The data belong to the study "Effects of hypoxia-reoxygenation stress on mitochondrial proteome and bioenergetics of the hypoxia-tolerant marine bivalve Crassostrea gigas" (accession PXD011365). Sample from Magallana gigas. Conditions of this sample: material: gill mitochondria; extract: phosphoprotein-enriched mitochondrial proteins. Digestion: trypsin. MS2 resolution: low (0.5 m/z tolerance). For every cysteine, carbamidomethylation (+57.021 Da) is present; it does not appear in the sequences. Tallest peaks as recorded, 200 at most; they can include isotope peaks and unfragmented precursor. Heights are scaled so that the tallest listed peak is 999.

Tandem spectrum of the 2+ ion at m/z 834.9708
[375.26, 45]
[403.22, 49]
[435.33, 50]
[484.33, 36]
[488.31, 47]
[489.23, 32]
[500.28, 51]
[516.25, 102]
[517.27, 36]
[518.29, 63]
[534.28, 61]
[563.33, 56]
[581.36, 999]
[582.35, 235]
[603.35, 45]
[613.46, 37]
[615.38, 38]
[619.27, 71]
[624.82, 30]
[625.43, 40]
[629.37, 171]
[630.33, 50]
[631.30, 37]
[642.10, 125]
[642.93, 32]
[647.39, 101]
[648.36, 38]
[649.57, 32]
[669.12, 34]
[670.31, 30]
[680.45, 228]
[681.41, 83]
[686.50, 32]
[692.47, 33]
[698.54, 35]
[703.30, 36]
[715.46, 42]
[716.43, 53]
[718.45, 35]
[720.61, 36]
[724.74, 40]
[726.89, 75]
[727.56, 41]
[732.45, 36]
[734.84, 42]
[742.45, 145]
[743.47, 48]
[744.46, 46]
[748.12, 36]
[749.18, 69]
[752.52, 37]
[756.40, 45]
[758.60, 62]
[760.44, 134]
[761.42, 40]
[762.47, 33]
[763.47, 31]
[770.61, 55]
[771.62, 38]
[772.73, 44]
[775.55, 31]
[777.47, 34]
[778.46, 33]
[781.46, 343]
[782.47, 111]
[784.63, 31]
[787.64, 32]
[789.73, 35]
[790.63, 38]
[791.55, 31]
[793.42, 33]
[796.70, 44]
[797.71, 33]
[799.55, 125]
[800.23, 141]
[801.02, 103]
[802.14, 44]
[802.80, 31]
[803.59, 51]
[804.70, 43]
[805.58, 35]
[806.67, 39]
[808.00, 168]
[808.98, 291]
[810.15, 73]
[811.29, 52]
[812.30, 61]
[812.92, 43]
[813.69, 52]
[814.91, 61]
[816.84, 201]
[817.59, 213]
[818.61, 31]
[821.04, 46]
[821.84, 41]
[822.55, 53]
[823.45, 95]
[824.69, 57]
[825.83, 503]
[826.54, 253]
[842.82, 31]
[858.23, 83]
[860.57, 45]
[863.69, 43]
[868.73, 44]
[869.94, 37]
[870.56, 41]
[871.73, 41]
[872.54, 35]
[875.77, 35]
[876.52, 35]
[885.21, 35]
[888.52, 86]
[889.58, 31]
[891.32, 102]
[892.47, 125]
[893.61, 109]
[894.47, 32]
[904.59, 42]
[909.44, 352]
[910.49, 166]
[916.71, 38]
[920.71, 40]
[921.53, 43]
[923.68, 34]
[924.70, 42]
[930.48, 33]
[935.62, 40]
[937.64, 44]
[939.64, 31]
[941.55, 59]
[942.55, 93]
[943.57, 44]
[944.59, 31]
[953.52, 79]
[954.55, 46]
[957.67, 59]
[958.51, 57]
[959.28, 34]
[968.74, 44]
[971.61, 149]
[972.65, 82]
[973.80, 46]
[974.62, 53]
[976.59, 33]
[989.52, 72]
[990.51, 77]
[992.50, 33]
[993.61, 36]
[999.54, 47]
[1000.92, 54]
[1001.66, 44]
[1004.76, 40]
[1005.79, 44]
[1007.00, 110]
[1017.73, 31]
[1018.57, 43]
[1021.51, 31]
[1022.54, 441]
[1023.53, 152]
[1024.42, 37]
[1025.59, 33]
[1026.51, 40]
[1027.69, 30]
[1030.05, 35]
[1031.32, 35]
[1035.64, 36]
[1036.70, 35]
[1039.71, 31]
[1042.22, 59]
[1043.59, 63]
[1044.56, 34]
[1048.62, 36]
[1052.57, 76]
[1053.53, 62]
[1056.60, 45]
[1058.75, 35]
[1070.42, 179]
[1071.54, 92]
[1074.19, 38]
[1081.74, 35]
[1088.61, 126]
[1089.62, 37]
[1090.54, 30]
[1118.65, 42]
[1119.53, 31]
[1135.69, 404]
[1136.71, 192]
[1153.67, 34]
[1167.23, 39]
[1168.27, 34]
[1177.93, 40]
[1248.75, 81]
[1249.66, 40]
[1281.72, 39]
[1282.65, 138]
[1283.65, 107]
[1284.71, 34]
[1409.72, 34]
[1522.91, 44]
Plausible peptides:
- ESGFILLQTVPSHIK - 0.99
Modifications: none
Molecular formula: C77H125N19O22
Monoisotopic mass: 1667.9247 Da
Intensity explained: 41%
Bonds covered: 9 of 14
Measured neutral mass: 1667.927 Da
Peak labels: y5 = 581.36; precursor-H2O++ = 825.83; y9 = 1022.54; y10 = 1135.69; y8 = 909.44; y7 = 781.46; y5 iso1 = 582.35; y6 = 680.45; y10 iso1 = 1136.71; b6-H2O = 629.37; y8 iso1 = 910.49; y9 iso1 = 1023.53; b9-H2O = 971.61; b7-H2O = 742.45; b7 = 760.44; b10 = 1088.61; y8-NH3 = 892.47; y7 iso1 = 782.47; b5-H2O = 516.25; b6 = 647.39; b8 = 888.52; y6 iso1 = 681.41; b9-H2O iso1 = 972.65; y11 = 1248.75; b9 = 989.52; b5 = 534.28; b6-H2O iso1 = 630.33; b4-H2O = 403.22; b7-H2O iso1 = 743.47; y11 iso1 = 1249.66; b7 iso1 = 761.42; b6 iso1 = 648.36; b10 iso1 = 1089.62; y4 = 484.33; b5-H2O iso1 = 517.27; b13 = 1409.72; b8 iso1 = 889.58